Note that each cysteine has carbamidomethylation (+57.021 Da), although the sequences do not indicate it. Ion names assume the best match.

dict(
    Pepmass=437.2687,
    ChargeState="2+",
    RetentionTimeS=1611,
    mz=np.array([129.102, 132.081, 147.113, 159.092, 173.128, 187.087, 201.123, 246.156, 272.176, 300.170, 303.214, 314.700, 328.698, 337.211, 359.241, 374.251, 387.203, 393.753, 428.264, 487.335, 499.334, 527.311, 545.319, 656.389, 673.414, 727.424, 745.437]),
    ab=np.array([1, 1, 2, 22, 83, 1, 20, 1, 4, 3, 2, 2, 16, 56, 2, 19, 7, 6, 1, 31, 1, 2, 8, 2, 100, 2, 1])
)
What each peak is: y1-H2O 129.102, y1 147.113, imm W 159.092, a2 173.128, b2 201.123, int IW-CO 272.176, int IW 300.170, y2 303.214, y5-NH3²⁺ 328.698, y5²⁺ 337.211, y3 374.251, b3 387.203, y6²⁺ 393.753, precursor-H2O²⁺ 428.264, y4 487.335, int WLAR 527.311, y5-NH3 656.389, y5 673.414, b6 727.424
Ranked matches:
1. SIWLARK, very strong, 99%
Modified residues: none; Elemental formula: C41H68N12O9; Calculated monoisotopic mass: 872.5232 Da; Precursor mass error: -0.4 ppm; Cleavages seen: 6 of 6

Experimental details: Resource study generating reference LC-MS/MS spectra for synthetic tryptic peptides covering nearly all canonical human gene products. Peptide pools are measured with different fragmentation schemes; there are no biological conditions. Sample conditions: run type: standard. Acquired with HCD fragmentation. Sample: chemically synthesised peptides.